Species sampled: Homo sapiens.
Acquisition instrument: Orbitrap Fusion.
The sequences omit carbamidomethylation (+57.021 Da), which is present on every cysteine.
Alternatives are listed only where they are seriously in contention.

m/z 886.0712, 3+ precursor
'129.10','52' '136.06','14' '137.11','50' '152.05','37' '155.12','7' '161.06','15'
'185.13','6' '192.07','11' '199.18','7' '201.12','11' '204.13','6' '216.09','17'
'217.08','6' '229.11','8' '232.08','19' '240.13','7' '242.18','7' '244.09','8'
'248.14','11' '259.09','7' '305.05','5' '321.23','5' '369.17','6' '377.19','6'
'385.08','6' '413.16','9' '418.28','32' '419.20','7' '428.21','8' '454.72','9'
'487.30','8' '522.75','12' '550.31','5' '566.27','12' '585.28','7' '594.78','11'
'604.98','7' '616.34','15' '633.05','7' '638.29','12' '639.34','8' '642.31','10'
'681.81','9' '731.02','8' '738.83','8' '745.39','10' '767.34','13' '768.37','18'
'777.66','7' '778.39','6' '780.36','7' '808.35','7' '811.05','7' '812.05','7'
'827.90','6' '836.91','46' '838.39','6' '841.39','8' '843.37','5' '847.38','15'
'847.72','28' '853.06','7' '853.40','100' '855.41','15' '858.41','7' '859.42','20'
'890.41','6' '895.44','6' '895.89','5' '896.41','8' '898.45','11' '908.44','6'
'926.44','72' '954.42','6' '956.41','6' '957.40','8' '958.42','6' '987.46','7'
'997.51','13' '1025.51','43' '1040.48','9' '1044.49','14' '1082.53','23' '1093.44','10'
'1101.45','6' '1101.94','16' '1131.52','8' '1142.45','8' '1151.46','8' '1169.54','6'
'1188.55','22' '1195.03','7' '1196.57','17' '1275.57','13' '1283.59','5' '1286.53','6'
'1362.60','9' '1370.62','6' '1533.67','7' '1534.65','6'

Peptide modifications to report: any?
Yes, a heavy SILAC label on R2, phosphorylation on S21, a heavy SILAC label on R23 and a heavy SILAC label on K24.

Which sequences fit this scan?
LR(+10)EVMESAVGNSSGSGQNEES(ph)PR(+10)K(+8)
Est. probability: 99%

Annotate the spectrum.
137.11	y1-H2O
155.12	y1
201.12	int EV-CO
217.08	int ES
229.11	int EV
244.09	int NE
321.23	y2
418.28	y3
419.20	b7-H2O^2
428.21	b7^2
454.72	b8-H2O^2
487.30	y4-H3PO4
522.75	y9-H3PO4^2
566.27	y10-H3PO4^2
585.28	y4
594.78	y11-H3PO4^2
616.34	y5-H3PO4
638.29	y12-H3PO4^2
639.34	b5
642.31	b12^2
681.81	y13-H3PO4^2
738.83	y14-H3PO4^2
745.39	y6-H3PO4
767.34	y15-H3PO4^2
768.37	b6
838.39	b7-NH3
841.39	b17-H2O^2
843.37	y6
853.40	parent-H3PO4^3
855.41	b7
859.42	y7-H3PO4
895.89	y18-H3PO4^2
898.45	a8
908.44	b8-H2O
926.44	b8
957.40	y7
958.42	y7 13C
987.46	y8-H3PO4
997.51	a9
1025.51	b9
1044.49	y9-H3PO4
1082.53	b10
1131.52	y10-H3PO4
1142.45	y9
1188.55	y11-H3PO4
1196.57	b11
1275.57	y12-H3PO4
1283.59	b12
1286.53	y11
1362.60	y13-H3PO4
1370.62	b13
1533.67	y15-H3PO4

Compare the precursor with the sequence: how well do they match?
The computed m/z is 886.0724; the error is therefore -1.4 ppm.

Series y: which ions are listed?
y1, y2, y3, y4, y6, y7, y9 and y11.

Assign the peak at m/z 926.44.
The peak at m/z 926.44 is the ion b8, which here means the first 8 residues (LREVMESA), charge 1+.